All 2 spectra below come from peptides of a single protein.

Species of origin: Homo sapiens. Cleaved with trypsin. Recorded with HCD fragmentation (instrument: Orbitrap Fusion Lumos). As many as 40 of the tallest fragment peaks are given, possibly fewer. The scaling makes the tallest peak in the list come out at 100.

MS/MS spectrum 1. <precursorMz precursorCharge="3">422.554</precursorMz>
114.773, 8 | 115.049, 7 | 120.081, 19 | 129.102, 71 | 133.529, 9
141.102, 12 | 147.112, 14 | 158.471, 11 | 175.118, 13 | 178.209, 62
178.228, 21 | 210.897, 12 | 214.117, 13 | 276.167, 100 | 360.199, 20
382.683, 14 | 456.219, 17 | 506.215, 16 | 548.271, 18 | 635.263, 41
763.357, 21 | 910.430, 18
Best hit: LK[GG]FKEDDTR
Confidence: secure
Assignments:
| m/z | ion |
|---|---|
| 120.08 | imm F |
| 175.12 | y1 |
| 276.17 | y2 |
| 506.22 | y4 |
| 635.26 | y5 |
| 763.36 | y6 |
| 910.43 | y7 |

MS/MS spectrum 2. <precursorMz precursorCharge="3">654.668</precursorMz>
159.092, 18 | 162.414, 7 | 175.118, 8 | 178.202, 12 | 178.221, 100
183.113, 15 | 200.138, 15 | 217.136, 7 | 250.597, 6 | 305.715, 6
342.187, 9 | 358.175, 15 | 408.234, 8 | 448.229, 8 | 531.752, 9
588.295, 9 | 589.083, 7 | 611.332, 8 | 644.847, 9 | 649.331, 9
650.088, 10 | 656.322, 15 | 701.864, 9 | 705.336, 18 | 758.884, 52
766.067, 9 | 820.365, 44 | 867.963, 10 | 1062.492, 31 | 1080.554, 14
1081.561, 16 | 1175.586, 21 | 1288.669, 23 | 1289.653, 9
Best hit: QVFAPMLLK[GG]DQEWSR
Confidence: secure
Assignments:
| m/z | ion |
|---|---|
| 159.09 | imm W |
| 175.12 | y1 |
| 200.14 | a2 |
| 342.19 | internal-PML |
| 358.18 | b3-NH3 |
| 448.23 | y3 |
| 531.75 | y7++ |
| 588.30 | y8++ |
| 644.85 | y9++ |
| 656.32 | b6-H2O |
| 705.34 | y5 |
| 758.88 | y11++ |
| 820.37 | y6 |
| 1062.49 | y7 |
| 1175.59 | y8 |
| 1288.67 | y9 |

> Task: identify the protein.
Cytoplasmic dynein 2 heavy chain 1 (DYNC2H1, Q8NCM8).